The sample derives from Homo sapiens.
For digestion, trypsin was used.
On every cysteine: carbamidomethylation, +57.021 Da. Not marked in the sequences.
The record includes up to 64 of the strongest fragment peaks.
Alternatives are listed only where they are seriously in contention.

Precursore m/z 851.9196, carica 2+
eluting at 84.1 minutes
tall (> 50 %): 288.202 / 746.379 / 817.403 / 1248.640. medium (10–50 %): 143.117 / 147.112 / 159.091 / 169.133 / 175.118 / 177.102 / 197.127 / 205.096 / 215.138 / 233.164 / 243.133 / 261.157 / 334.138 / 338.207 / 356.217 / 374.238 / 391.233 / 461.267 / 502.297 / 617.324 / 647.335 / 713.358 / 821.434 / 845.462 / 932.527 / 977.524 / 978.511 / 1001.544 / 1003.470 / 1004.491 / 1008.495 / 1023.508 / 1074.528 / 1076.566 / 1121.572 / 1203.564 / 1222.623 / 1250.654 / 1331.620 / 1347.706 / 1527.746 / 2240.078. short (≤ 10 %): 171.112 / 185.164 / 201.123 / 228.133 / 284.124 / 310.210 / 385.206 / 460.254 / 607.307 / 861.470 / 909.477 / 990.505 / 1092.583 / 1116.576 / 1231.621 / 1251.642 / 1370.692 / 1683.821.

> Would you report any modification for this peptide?
Yes, the peptide has dioxidation on M7.

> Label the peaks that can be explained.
[(147.112, "y1"), (374.238, "y4"), (461.267, "y5"), (647.335, "y7"), (845.462, "y9"), (1008.495, "y10"), (1121.572, "y11"), (1222.623, "y12"), (205.096, "b2"), (334.138, "b3"), (177.102, "a2"), (228.133, "internal GLG"), (385.206, "internal VVGE")]

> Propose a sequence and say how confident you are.
GFEFTLM(diox)VVGESGLGK (confidence 90%)

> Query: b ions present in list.
b2 and b3.

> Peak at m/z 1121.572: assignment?
What appears at m/z 1121.572 is y11, namely the last 11 residues (LMVVGESGLGK), charge 1+.

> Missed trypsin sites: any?
Count: 0.

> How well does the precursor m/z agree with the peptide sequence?
Against the calculated m/z of 851.9215, the error is -2.2 ppm.